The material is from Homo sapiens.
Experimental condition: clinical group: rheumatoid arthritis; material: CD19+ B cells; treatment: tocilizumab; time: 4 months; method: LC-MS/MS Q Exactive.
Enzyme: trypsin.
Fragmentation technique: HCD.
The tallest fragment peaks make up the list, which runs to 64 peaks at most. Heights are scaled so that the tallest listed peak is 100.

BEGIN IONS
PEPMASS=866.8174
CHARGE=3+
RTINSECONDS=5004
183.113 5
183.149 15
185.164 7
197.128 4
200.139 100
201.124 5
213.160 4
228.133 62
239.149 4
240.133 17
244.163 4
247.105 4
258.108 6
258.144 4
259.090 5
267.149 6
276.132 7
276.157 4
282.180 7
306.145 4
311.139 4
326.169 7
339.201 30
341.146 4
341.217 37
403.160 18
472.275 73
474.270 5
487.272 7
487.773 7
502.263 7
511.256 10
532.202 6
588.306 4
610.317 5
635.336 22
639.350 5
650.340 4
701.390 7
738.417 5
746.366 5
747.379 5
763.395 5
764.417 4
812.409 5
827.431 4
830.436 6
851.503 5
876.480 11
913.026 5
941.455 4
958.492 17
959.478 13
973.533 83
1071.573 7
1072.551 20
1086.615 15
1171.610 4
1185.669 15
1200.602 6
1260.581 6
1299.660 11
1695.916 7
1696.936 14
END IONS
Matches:
1. NLISAFQKPDQGIVIPLQYPVEK with an M+1 precursor, 90%
Theoretical neutral mass: 2596.4265 Da; Cleavages seen: 12 of 22; From protein: SH2 domain-containing protein 1A (SH2D1A, O60880); Residues: 82-104; Precursor neutral mass: 2597.430 Da (M+1 peak); Order not fixed by the main ion series: N1-L2, S4-K8, P9-G12, P20-V21, E22-K23
What each peak is: 276.157 (y2 +EK), 472.275 (y4 +PV), 635.336 (y5 +Y), 763.395 (y6 +Q), 876.480 (y7 +L), 973.533 (y8 +P), 487.272 (y8²⁺), 1086.615 (y9 +I), 1185.669 (y10 +V), 1695.916 (y15), 228.133 (b2 +NL), 341.217 (b3 +I), 1299.660 (b12), 650.340 (b12²⁺), 258.144 (y2-H2O), 746.366 (y6-NH3), 200.139 (a2), 183.113 (int. IS-H2O), 185.164 (int. IV-CO), 197.128 (int. PV), 201.124 (int. IS), 213.160 (int. IV), 276.132 (int. FQ), 306.145 (int. SAF), 326.169 (int. PVE), 339.201 (int. PLQ), 341.146 (int. PDQ), 502.263 (int. PLQY), 610.317 (int. PDQGIV), 487.773 (y8²⁺ iso1)